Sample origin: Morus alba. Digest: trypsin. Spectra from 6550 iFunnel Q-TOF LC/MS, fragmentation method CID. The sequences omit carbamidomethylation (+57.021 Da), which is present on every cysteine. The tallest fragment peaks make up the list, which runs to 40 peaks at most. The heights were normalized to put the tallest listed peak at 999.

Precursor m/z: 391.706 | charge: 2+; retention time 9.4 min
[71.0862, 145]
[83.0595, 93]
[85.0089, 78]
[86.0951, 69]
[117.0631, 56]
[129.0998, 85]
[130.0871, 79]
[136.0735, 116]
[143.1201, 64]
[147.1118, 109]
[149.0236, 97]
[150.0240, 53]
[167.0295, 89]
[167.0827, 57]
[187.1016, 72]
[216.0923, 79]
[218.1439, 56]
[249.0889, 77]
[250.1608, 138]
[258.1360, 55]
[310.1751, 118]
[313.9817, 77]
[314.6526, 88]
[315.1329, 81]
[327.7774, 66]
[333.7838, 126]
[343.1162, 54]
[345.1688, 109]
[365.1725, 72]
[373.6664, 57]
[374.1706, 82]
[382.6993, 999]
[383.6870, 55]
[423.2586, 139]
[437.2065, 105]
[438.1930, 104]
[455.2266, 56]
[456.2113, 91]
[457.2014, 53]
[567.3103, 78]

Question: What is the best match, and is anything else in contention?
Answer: QSGSLYK 0.90

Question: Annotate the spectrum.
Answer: 382.6993 -> precursor-H2O++, 423.2586 -> y3, 310.1751 -> y2, 136.0735 -> immonium Y, 147.1118 -> y1, 456.2113 -> b5-NH3, 130.0871 -> y1-NH3, 567.3103 -> y5, 86.0951 -> immonium L/I, 455.2266 -> b5-H2O

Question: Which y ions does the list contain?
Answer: y1, y2, y3 and y5.

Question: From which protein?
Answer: Calreticulin (L484_004111, W9RAX3, Morus notabilis), residues 198 to 204.